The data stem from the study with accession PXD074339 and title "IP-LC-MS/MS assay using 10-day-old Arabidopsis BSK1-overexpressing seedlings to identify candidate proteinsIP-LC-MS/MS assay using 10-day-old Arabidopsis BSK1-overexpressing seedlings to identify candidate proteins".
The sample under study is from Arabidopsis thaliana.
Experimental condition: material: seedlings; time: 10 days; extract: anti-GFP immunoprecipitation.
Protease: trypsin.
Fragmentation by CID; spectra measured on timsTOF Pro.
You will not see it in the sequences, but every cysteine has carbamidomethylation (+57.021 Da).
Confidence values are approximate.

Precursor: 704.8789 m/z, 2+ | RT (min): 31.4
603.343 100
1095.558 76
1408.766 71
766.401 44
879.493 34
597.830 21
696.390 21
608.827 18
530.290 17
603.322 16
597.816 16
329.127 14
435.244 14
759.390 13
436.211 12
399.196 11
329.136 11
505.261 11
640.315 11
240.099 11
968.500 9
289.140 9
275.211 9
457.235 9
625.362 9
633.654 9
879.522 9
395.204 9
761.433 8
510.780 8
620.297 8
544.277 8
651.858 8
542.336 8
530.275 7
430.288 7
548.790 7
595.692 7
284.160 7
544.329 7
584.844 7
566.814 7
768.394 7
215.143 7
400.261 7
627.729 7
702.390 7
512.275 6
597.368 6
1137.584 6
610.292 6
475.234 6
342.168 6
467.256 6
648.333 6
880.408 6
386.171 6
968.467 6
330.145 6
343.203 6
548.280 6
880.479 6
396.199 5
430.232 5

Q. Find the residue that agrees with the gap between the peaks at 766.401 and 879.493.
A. Difference 113.092, in line with leucine or isoleucine (L/I) (residue mass 113.084).

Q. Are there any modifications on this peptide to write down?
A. No, nothing to report.

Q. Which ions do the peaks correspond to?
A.
* 275.211 = y2
* 435.244 = y3
* 603.322 = y5
* 766.401 = y6
* 879.493 = y7
* 1095.558 = y9
* 548.280 = y9(2+)
* 597.816 = y10(2+)
* 648.333 = y11(2+)
* 215.143 = b2
* 530.275 = b5
* 512.275 = b5-H2O
* 625.362 = b6-H2O
* 1408.766 = p
* 329.127 = int PAC

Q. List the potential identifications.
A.
#1 LTVSEIYPACKK (0.99)